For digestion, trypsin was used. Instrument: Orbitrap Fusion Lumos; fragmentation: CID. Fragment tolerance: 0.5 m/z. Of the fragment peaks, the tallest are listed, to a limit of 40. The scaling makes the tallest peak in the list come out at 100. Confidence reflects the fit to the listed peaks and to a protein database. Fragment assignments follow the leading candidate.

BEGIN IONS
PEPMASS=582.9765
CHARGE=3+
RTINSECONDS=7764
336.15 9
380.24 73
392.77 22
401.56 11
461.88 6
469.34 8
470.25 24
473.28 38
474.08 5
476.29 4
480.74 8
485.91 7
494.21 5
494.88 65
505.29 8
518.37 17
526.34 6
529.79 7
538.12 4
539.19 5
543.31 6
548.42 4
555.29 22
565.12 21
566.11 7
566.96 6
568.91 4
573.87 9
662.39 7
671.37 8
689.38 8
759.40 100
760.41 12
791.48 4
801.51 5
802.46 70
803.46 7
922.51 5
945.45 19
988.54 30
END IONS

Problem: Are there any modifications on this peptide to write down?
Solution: Yes, the peptide bears a TMT 6/10/11-plex tag on the N-terminus.

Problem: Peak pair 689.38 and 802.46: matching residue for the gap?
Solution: The gap equals 113.08 and corresponds to leucine or isoleucine (L/I), which has a residue mass of 113.08.

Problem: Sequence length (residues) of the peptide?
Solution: Residue count: 12.

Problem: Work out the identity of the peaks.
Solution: 476.29 is y4 | 662.39 is y5 | 759.40 is y6 | 380.24 is y6(2+) | 945.45 is y7 | 473.28 is y7(2+) | 529.79 is y8(2+) | 505.29 is b2 | 689.38 is b4 | 802.46 is b5 | 988.54 is b6 | 494.88 is b6(2+) | 543.31 is b7(2+) | 671.37 is b4-H2O | 485.91 is b6-H2O(2+) | 760.41 is y6 M+1 | 803.46 is b5 M+1

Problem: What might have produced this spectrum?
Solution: [+229.1629]-FQPSLWPWDSVR [very high, 99%]

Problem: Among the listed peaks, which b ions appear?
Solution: b2, b4, b5, b6 and b7.

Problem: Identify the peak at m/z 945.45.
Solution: m/z 945.45 is due to y7, that is, the last 7 residues (WPWDSVR), charge 1+.

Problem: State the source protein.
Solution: Mediator of RNA polymerase II transcription subunit 17 (MED17, Q9NVC6), residues 88 to 99.